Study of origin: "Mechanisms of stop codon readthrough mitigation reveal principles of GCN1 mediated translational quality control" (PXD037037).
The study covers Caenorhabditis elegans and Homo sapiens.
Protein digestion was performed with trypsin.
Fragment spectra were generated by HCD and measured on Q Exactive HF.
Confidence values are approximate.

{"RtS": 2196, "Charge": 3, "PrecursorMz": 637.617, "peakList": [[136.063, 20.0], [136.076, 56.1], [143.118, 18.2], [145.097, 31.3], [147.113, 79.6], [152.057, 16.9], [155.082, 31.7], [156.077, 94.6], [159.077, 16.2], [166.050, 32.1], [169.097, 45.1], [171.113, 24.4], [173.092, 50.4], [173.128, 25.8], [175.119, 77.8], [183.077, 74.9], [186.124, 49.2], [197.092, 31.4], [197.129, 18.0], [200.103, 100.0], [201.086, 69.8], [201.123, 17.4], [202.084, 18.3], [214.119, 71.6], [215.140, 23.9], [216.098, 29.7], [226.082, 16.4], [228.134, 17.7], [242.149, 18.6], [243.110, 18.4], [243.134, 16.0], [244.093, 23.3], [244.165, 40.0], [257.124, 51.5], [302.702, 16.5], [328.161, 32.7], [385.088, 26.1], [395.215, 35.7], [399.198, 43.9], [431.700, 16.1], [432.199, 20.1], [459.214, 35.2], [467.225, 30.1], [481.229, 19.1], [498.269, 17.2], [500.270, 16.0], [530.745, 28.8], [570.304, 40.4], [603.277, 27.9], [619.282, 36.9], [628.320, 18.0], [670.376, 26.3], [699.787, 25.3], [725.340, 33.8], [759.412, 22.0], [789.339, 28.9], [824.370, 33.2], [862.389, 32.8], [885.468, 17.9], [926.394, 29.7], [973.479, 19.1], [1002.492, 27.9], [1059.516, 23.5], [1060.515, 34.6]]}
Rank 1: AQAEIEDEVHQSDHM[+15.9949]R [90%]
Modified residues: oxidation on M15
Molecular formula: C76H119N25O31S
Matched intensity: 21%
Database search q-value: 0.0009
Source protein: sphinganine-1-phosphate aldolase (spl-3, Q966E7)
Residues: 93-108
Order not shown by the fragments: A1-Q2, A3-I5, E6-V9, Q11-D13, H14-M15
What each peak is:
b2	200.103
y1	175.119
b2-NH3	183.077
y3-CH4SO	395.215
y3	459.214
y7-CH4SO	862.389
y7	926.394
y6	789.339
y11^2+	699.787